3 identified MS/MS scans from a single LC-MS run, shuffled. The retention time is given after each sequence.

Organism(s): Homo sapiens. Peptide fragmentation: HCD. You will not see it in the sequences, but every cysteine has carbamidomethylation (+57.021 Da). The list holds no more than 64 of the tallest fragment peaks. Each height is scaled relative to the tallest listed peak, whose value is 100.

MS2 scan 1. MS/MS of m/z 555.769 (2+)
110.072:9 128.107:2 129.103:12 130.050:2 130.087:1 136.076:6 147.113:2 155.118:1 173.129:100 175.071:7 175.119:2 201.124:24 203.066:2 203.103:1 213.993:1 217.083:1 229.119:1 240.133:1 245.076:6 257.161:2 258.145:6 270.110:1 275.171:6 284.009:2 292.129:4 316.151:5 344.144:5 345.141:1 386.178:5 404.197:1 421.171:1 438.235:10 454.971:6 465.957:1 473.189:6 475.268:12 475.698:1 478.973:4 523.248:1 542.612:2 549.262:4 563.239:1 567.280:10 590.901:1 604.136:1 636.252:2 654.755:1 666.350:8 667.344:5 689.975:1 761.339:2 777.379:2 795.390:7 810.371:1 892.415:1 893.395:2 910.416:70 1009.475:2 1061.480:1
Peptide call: TVDEVEYQK
Confidence: 99%
Next best: -
Peak annotations:
mz,ion
129.10,y1-H2O+
130.09,y1-NH3+
136.08,imm. Y
147.11,y1+
173.13,a2+
201.12,b2+
217.08,DE-CO internal
229.12,EV internal
245.08,DE internal
257.16,y2-H2O+
258.15,y2-NH3+
275.17,y2+
292.13,YQ internal
316.15,b3+
344.14,VDE internal
421.17,EYQ internal
438.24,y3+
473.19,DEVE internal
549.26,y4-H2O+
567.28,y4+
666.35,y5+
777.38,y6-H2O+
795.39,y6+
893.40,y7-NH3+
910.42,y7+
1009.48,y8+
Eluted at 30.3 min

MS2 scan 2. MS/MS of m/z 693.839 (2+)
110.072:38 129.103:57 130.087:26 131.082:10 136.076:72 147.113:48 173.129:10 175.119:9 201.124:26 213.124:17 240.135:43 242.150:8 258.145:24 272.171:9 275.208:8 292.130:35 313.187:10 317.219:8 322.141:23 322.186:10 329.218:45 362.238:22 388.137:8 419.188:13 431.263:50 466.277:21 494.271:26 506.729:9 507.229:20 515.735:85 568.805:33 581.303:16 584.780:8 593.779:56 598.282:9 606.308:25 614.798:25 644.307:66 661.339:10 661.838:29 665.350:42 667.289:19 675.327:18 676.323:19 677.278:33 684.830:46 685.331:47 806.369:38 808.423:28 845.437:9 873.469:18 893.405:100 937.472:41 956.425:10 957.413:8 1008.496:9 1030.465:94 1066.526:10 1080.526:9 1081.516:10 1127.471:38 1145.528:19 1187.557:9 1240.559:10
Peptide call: VTGVHSMEDNGIK
Confidence: 99%
Next best: -
Peak annotations:
mz,ion
110.07,imm. H
129.10,y1-H2O+
130.09,y1-NH3+
147.11,y1+
173.13,a2+
201.12,b2+
240.14,b3-H2O+
258.15,b3+
317.22,y3+
431.26,y4+
466.28,a5+
494.27,b5+
506.73,y9-H2O++
507.23,y9-NH3++
515.74,y9++
581.30,b6+
584.78,y11-H2O++
593.78,y11++
644.31,y12++
675.33,y6+
684.83,precursor-H2O++
685.33,precursor-NH3++
806.37,y7+
893.41,y8+
956.43,b9+
1030.47,y9+
1127.47,b11+
1240.56,b12+
Eluted at 33.0 min

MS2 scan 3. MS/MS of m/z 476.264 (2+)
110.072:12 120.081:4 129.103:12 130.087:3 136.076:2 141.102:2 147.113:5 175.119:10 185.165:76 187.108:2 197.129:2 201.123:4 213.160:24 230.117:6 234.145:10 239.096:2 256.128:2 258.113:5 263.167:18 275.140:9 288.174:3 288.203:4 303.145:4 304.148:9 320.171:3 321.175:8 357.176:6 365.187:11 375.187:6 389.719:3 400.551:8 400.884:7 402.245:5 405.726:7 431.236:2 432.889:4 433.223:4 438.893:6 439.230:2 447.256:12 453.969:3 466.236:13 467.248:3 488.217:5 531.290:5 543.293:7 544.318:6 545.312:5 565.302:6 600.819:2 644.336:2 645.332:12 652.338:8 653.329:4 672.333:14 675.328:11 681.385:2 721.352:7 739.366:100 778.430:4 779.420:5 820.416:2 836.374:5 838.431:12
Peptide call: LVSSVTMSK
Confidence: 99%
Next best: -
Peak annotations:
mz,ion
129.10,y1-H2O+
130.09,y1-NH3+
147.11,y1+
185.17,a2+
187.11,VS internal
201.12,VT internal
213.16,b2+
234.15,y2+
365.19,y3+
375.19,SSVT internal
466.24,y4+
565.30,y5+
652.34,y6+
721.35,y7-H2O+
739.37,y7+
838.43,y8+
Eluted at 32.5 min